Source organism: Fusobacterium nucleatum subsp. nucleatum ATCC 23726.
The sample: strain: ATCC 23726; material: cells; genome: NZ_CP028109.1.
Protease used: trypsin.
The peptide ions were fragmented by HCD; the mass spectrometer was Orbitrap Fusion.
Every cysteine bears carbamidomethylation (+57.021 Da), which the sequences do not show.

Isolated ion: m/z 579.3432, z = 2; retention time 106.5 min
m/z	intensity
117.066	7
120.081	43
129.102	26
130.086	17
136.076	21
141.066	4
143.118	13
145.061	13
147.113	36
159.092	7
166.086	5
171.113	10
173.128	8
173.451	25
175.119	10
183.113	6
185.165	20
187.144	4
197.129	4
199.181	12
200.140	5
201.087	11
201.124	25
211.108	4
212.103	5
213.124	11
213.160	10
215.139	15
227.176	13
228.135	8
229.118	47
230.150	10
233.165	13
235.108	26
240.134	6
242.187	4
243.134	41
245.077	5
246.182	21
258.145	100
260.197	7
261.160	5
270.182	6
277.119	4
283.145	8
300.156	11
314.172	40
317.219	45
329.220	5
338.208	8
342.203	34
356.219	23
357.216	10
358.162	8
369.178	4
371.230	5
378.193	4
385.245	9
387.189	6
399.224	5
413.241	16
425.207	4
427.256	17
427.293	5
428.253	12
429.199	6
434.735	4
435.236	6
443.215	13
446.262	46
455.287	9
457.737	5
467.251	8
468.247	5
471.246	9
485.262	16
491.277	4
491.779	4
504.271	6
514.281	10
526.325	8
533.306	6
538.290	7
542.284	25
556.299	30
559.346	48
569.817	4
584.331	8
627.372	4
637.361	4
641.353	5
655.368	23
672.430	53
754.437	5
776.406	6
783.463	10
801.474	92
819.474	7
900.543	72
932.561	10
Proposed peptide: SGIVEIIEAVK (prob. 99%)
Formula: C52H92N12O17
Calculated monoisotopic mass: 1156.6703 Da
Precursor mass error: +1.3 ppm
Share of listed intensity explained: 53%
Cleavages seen: 9 of 10
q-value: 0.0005
Species: Fusobacterium nucleatum
Observed mass: 1156.672 Da
Peaks accounted for: 117.066 is a2; 129.102 is y1-H2O; 130.086 is y1-NH3; 145.061 is b2; 147.113 is y1; 230.150 is a3; 240.134 is b3-H2O; 246.182 is y2; 258.145 is b3; 270.182 is internal GIV; 300.156 is internal EAV; 314.172 is internal IEA; 317.219 is y3; 329.220 is a4; 338.208 is internal EII-H2O; 342.203 is internal IVE; 356.219 is internal EII; 357.216 is b4; 399.224 is internal GIVE; 413.241 is internal IEAV; 427.256 is internal IIEA; 428.253 is y4-H2O; 446.262 is y4; 455.287 is internal IVEI; 468.247 is b5-H2O; 485.262 is internal EIIE; 559.346 is y5; 672.430 is y6; 783.463 is y7-H2O; 801.474 is y7; 900.543 is y8